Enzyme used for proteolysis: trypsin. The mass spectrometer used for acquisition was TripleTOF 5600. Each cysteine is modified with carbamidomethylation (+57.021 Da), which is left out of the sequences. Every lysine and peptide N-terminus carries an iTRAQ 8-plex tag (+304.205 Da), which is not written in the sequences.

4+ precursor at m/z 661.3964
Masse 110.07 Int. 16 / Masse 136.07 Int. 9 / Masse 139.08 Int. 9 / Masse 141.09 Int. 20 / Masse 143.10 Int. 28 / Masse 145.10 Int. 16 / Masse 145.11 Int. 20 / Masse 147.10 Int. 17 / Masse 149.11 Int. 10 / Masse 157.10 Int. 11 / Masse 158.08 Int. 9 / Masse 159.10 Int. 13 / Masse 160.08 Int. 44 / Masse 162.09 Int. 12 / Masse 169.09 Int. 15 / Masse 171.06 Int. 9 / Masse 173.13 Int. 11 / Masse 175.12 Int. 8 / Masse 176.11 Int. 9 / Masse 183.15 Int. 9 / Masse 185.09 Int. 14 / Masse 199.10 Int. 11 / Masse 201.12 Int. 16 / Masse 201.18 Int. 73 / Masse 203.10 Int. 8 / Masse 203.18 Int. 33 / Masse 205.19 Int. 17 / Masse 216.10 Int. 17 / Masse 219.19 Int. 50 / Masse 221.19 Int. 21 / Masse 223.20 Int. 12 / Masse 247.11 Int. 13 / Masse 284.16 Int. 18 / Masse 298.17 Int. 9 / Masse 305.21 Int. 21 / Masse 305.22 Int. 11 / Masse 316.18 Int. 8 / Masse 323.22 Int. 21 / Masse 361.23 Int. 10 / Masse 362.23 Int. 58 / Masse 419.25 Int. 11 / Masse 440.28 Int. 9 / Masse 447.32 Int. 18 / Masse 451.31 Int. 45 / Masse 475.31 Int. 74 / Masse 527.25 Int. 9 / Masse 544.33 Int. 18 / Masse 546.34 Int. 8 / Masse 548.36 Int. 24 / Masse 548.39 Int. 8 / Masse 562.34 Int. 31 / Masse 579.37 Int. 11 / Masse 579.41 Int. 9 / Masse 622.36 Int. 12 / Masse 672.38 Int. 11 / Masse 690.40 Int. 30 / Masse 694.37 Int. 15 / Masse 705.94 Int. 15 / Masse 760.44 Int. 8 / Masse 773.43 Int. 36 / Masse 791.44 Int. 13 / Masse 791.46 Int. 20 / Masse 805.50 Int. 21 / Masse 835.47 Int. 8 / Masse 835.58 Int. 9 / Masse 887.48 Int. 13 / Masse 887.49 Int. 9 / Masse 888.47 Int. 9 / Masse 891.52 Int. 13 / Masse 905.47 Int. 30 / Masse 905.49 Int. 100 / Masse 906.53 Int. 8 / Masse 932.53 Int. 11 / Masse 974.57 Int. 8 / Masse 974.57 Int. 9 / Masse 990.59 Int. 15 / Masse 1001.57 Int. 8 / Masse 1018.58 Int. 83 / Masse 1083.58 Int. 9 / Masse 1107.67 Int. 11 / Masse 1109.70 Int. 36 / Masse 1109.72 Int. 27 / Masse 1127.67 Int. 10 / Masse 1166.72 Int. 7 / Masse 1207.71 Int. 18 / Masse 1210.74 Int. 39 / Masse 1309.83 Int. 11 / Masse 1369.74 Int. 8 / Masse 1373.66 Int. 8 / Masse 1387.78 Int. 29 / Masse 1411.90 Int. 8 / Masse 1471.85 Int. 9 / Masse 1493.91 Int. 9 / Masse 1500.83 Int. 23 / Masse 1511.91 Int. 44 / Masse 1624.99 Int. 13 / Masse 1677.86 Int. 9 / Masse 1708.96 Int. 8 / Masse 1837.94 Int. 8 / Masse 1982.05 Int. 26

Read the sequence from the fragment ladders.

The precursor appears at m/z 661.3964 with charge 4+; its neutral mass is 2641.556 Da.

The y-ion series, read from the C-terminus, with a start of 19.018 (water plus a proton):
y1 451.31: +432.29 = K(+304.21)
y? 1109.72: +658.41 = a gap, not read here
y? 1309.83: +200.11 = a mass that would fit L/I + S, or T + V
y? 1511.91: +202.08 = a mass that would fit A + M, or T + T
y? 1624.99: +113.08 = L/I
Beyond the last y ion, up to the whole peptide (MH+): 1017.57 = a gap, not read here

The b ions, taken from the N-terminus, build up from a proton (1.007):
b1 362.23: +361.22 = G with the terminal +304.21
b2 475.31: +113.08 = L/I
b3 562.34: +87.03 = S
b4 690.40: +128.06 = Q
b5 791.46: +101.06 = T
b6 905.49: +114.03 = N
b7 1018.58: +113.09 = L/I

What the steps support is GLSQTNLL<202.08><200.11><658.41>K; they leave the rest open. Any L could be I.

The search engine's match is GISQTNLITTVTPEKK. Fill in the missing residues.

TT weighs 202.095, for the gap of 202.08.
VT weighs 200.116, for the gap of 200.11.
PEK(itraq8) weighs 658.396, for the gap of 658.41.
Its calculated mass is 2641.578 Da, and the precursor gives 2641.556.

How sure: 0.99
Assignments: 451.31 [y1], 1109.72 [y4], 1210.74 [y5], 1309.83 [y6], 705.94 [y7^2+], 1511.91 [y8], 1624.99 [y9], 362.23 [b1], 475.31 [b2], 562.34 [b3], 690.40 [b4], 791.46 [b5], 905.49 [b6], 1018.58 [b7], 1493.91 [y8-H2O], 773.43 [b5-H2O], 887.49 [b6-H2O], 888.47 [b6-NH3], 447.32 [a2], 760.44 [int(TPEK)]